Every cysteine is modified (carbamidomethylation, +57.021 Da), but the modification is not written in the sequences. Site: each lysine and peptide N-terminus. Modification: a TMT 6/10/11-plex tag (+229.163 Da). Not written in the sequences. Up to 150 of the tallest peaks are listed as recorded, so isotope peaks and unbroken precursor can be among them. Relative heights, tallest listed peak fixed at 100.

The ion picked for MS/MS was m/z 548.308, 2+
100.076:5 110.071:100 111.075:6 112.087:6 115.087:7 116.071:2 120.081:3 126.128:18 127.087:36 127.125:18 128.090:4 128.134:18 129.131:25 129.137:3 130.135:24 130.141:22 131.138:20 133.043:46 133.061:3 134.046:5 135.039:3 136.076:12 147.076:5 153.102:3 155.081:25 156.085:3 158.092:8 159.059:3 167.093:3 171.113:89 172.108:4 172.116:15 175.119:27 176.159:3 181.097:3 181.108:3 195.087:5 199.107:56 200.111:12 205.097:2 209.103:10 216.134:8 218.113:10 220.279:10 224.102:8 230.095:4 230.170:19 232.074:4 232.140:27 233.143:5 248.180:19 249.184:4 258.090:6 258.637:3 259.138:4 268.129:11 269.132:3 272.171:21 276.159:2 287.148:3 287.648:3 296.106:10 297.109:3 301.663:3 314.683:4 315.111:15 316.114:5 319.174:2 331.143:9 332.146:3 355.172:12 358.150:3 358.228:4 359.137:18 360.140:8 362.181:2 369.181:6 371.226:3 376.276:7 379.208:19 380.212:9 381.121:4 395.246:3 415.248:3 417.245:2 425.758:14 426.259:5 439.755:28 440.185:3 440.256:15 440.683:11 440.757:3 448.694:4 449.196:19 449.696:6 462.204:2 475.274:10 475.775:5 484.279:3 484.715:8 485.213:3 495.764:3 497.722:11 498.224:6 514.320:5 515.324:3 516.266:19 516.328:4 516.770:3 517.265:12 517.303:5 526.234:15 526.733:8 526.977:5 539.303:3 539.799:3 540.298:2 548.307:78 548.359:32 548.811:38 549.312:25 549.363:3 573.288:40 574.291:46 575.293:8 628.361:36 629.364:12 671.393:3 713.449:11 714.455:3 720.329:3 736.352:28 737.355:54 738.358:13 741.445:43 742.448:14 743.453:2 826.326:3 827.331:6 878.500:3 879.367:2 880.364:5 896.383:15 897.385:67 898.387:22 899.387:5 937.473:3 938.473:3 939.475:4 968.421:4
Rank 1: QGVNIHAQ (confidence 0.99)
Elemental formula: C44[13C]4H79N14[15N]O14 | Calculated mass: 1094.6035 Da | Matched intensity: 34% | Neutral mass: 1094.601 Da | Order taken from the database: none
Explained peaks:
110.07  imm H
111.08  imm H 13C
126.13  reporter ion
127.13  reporter ion
128.13  reporter ion
129.13  reporter ion
129.14  reporter ion
130.14  reporter ion
130.14  reporter ion
131.14  reporter ion
147.08  y1
218.11  y2
230.17  cleaved tag
355.17  y3
358.23  b1
415.25  b2
439.76  b6(2+)
440.26  b6(2+) 13C
440.76  b6(2+) 13C2
475.27  b7(2+)
475.78  b7(2+) 13C
514.32  b3
515.32  b3 13C
539.30  p-H2O(2+)
539.80  p-NH3(2+)
540.30  p-NH3(2+) 13C
548.31  p(2+)
548.81  p(2+) 13C
549.31  p(2+) 13C2
628.36  b4
629.36  b4 13C
713.45  a5
714.46  a5 13C
741.45  b5
742.45  b5 13C
743.45  b5 13C2
878.50  b6

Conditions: Sample species: Oceanidesulfovibrio marinus. Sample details: run type: fraction series; strain: CS1; material: cells. Enzyme used for proteolysis: trypsin. Fragmentation by HCD; spectra measured on Q Exactive Plus.